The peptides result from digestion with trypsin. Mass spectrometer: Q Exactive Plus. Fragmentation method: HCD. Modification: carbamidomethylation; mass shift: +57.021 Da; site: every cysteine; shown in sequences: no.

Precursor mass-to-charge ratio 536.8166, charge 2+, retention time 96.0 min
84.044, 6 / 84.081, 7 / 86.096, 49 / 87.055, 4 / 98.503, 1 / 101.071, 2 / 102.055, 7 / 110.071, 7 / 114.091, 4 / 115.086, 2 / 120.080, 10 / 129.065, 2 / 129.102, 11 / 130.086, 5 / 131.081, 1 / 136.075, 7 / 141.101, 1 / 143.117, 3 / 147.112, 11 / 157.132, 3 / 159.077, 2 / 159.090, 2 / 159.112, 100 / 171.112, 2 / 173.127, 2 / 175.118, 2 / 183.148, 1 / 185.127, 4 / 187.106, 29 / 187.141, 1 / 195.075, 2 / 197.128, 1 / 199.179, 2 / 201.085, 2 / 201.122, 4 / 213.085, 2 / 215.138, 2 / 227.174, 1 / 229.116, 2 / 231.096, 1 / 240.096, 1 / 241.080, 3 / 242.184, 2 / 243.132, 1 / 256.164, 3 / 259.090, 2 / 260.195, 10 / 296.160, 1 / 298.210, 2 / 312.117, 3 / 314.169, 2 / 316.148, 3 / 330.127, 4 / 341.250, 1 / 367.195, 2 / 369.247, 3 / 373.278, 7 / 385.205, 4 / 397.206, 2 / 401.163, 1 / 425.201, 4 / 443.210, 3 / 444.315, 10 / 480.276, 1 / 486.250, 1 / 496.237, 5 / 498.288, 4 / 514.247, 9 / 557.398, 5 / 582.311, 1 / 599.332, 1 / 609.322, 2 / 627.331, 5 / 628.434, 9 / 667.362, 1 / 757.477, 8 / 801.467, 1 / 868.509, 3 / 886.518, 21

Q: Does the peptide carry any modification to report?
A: No, there is none to report.

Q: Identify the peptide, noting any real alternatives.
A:
#1 SVEEALAILK (confidence 0.99)

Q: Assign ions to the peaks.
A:
  147.112 y1+
  260.195 y2+
  373.278 y3+
  444.315 y4+
  557.398 y5+
  628.434 y6+
  757.477 y7+
  886.518 y8+
  187.106 b2+
  316.148 b3+
  129.102 y1-H2O+
  130.086 y1-NH3+
  242.184 y2-H2O+
  868.509 y8-H2O+
  159.112 a2+
  157.132 int. AL-CO
  185.127 int. AL
  199.179 int. IL-CO
  201.085 int. EA
  201.122 int. VE-CO
  227.174 int. IL
  229.116 int. VE
  231.096 int. EE-CO
  241.080 int. EE-H2O
  256.164 int. ALA
  259.090 int. EE
  296.160 int. EAL-H2O
  298.210 int. LAI
  312.117 int. EEA-H2O
  314.169 int. EAL
  330.127 int. EEA
  369.247 int. ALAI
  385.205 int. EALA
  443.210 int. EEAL
  84.044 Imm-E-H2O
  84.081 Imm-K-NH3
  86.096 Imm-L/I
  102.055 Imm-E

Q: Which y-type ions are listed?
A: y1, y2, y3, y4, y5, y6, y7 and y8.